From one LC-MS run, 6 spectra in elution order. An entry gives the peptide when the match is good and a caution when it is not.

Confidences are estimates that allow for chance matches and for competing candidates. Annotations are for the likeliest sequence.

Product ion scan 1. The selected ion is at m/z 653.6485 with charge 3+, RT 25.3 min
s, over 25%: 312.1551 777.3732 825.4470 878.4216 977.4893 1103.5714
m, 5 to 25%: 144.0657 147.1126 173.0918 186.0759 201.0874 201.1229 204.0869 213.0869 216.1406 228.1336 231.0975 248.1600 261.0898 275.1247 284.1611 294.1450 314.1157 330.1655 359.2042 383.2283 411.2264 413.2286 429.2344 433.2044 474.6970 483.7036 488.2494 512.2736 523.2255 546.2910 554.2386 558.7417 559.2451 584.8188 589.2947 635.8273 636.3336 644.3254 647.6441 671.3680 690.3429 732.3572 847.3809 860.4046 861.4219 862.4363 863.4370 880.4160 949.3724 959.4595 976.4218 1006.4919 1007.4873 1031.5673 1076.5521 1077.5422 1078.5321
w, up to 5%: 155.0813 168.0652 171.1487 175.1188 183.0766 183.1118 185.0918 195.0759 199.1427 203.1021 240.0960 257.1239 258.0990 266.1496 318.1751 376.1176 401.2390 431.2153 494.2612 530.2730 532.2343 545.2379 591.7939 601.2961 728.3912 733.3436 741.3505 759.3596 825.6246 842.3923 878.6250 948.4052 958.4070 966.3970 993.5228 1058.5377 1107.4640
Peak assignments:
147.1126  y1
240.0960  b2-NH3
257.1239  b2
413.2286  y8 2+
474.6970  b8-H2O 2+
483.7036  b8 2+
523.2255  b9-H2O 2+
532.2343  b9 2+
558.7417  b10-H2O 2+
559.2451  b10-NH3 2+
647.6441  precursor-H2O 3+
671.3680  y6
728.3912  y7
825.4470  y8
948.4052  b8-H2O
949.3724  b8-NH3
966.3970  b8
993.5228  y10
Top hit: QQQQSHNN(deam)PAPGPEGQLK
Confidence: speculative
Alternative assignments: QQQQSHN(deam)NPAPGPEGQLK (speculative); QQQQ(deam)SHNNPAPGPEGQLK (speculative); QQQ(deam)QSHNNPAPGPEGQLK (speculative)
Localization is not certain.

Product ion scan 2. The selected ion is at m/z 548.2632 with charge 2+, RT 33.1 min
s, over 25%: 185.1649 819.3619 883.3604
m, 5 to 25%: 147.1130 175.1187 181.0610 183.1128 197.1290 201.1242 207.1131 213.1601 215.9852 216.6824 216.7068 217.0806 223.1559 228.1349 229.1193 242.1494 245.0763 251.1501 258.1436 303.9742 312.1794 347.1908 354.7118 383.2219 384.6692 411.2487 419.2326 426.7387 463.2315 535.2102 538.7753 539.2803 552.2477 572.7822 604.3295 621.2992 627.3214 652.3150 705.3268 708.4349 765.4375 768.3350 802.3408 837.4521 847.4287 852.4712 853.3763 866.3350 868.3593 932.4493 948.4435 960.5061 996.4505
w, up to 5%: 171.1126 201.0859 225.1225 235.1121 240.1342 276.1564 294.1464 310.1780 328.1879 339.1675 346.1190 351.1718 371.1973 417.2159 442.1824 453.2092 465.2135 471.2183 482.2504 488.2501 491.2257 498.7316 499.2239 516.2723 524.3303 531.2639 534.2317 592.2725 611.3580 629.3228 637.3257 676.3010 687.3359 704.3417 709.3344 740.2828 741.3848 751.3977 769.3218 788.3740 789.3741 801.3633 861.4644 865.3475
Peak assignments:
147.1130  y1
185.1649  a2
213.1601  b2
294.1464  y2
310.1780  b3-H2O
328.1879  b3
351.1718  y3
384.6692  y7 2+
442.1824  y8 2+
465.2135  y4
488.2501  y5-CH4SO
498.7316  y9 2+
534.2317  y5-H2O
535.2102  y5-NH3
552.2477  y5
704.3417  y7-CH4SO
768.3350  y7
819.3619  y8-CH4SO
865.3475  y8-H2O
866.3350  y8-NH3
883.3604  y8
932.4493  y9-CH4SO
996.4505  y9
Top hit: VLDS(-h2o)FSNGM(ox)K
Confidence: fair
Alternative assignments: VLDSFS(-h2o)NGM(ox)K (speculative)
Localization is not certain.

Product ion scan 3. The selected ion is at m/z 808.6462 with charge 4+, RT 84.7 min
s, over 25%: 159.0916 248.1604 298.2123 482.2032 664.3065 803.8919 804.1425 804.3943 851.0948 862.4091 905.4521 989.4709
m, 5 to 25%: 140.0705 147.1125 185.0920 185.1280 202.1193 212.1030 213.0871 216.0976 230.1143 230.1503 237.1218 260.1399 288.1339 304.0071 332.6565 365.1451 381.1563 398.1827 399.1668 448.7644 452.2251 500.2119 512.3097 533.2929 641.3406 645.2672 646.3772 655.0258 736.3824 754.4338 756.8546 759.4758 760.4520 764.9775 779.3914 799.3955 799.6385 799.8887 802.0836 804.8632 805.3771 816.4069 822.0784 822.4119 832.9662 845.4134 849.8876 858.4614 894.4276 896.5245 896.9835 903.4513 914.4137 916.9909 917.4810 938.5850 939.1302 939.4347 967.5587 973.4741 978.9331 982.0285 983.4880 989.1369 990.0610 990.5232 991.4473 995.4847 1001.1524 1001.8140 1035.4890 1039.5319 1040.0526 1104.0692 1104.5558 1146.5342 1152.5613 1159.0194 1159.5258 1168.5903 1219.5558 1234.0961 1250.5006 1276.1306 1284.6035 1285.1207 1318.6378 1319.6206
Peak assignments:
147.1125  y1
159.0916  imm W
202.1193  a2
212.1030  b2-H2O
213.0871  b2-NH3
216.0976  SQ internal
230.1143  b2
230.1503  y2-H2O
248.1604  y2
260.1399  TW-CO internal
288.1339  TW internal
398.1827  b3-H2O
399.1668  b3-NH3
448.7644  y8 2+
500.2119  b4-NH3
533.2929  y5
646.3772  y6
655.0258  y18 3+
736.3824  y20 3+
779.3914  y21 3+
803.8919  precursor-H2O 4+
804.1425  precursor-NH3 4+
804.3943  precursor-NH3 4+ 13C
822.0784  y22 3+
822.4119  y22 3+ 13C
851.0948  y23 3+
862.4091  b22 3+
896.5245  y8
905.4521  y24 3+
939.1302  y25 3+
939.4347  b15 2+
967.5587  y9
982.0285  y18 2+
1001.1524  y26 3+
1039.5319  y19 2+
1104.0692  y20 2+
1159.0194  b20-H2O 2+
1159.5258  b20-NH3 2+
1168.5903  y21 2+
1250.5006  b10-H2O
1276.1306  y23 2+
1284.6035  b22-NH3 2+
Top hit: QTWTYSQEEDPVREQSGLEAHLLGLDTK picked at isotope +1
Confidence: firm

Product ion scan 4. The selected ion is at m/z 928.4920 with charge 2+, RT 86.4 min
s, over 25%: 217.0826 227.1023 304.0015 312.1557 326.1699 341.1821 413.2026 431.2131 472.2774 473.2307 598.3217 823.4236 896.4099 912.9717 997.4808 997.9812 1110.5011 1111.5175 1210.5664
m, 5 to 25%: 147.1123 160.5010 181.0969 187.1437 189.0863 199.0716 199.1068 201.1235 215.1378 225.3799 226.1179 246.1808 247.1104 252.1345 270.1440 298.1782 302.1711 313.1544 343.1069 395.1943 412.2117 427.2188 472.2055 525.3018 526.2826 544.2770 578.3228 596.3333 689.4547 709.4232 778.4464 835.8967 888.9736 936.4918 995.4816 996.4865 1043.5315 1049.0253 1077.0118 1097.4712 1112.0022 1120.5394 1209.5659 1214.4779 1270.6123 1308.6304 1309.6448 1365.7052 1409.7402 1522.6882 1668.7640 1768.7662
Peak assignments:
181.0969  b2-H2O
199.1068  b2
252.1345  b3-H2O
270.1440  b3
341.1821  b4
473.2307  y5
525.3018  b6
544.2770  y6
578.3228  b7-H2O
596.3333  b7
709.4232  b8
778.4464  b9-H2O
Top hit: TPAALAALSLTGSGTAPTAAN
Confidence: good

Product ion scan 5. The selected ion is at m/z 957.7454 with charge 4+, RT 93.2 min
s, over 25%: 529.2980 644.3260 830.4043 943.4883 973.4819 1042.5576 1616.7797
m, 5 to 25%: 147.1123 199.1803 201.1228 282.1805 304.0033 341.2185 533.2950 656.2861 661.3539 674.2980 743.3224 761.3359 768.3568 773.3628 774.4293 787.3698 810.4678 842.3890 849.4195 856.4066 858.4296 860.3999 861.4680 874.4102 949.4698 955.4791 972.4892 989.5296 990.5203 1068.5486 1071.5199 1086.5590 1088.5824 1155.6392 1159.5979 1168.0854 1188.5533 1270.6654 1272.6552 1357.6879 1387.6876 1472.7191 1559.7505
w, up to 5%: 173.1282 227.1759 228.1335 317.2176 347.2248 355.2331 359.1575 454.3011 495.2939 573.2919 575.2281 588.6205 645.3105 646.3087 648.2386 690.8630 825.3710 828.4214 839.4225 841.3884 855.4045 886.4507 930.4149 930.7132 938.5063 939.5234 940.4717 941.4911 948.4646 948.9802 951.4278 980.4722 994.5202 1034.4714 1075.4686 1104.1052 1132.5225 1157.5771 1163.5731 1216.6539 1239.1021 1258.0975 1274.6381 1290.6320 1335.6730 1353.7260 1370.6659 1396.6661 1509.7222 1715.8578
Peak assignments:
147.1123  y1
199.1803  a2
227.1759  b2
347.2248  y3
355.2331  b4
454.3011  b5
533.2950  y5
644.3260  y6-NH3
661.3539  y6
774.4293  y7
810.4678  b8
861.4680  y8
941.4911  precursor-CH4SO 4+
972.4892  y9-NH3
980.4722  y18-NH3 2+
989.5296  y9
1088.5824  y10
1159.5979  b21-NH3 2+
1216.6539  y12
Top hit: IIGAVDQIQLTQAQLEERQAEM(ox)EGAVQSIQGELSK picked at isotope +1
Confidence: fair

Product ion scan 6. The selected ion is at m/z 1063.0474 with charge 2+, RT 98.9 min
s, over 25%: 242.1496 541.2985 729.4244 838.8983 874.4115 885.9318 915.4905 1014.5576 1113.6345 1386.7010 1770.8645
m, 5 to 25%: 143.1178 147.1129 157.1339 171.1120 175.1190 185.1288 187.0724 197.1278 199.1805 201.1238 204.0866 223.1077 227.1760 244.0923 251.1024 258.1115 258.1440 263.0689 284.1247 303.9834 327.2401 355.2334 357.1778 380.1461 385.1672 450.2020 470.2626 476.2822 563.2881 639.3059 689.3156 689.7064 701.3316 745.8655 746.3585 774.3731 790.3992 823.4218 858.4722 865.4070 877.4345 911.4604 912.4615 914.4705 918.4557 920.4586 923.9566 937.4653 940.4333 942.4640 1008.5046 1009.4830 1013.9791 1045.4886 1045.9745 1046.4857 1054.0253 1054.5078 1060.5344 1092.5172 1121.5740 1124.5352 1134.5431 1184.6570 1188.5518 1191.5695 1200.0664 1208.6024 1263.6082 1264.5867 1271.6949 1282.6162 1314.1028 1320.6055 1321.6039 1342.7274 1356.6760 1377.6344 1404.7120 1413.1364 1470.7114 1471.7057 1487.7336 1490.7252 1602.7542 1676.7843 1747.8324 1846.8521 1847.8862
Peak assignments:
143.1178  a2
147.1129  y1
171.1120  b2
242.1496  b3
284.1247  PAD internal
327.2401  a4
355.2334  b4
450.2020  y4
563.2881  y5
790.3992  y7
877.4345  y16-NH3 2+
885.9318  y16 2+
918.4557  y8
942.4640  y17 2+
1054.0253  precursor-H2O 2+
1386.7010  y12
1470.7114  y13-NH3
1471.7057  y13-NH3 13C
1487.7336  y13
1602.7542  y14
1770.8645  y16
Top hit: GIALPADTPEELQNIIGMDK
Confidence: firm

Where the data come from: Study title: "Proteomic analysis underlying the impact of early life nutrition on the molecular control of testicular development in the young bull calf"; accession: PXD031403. The sample was taken from Bos taurus. Experimental condition: material: testes parenchyma. The proteins were cleaved with trypsin. Which instrument and fragmentation? Q Exactive and HCD.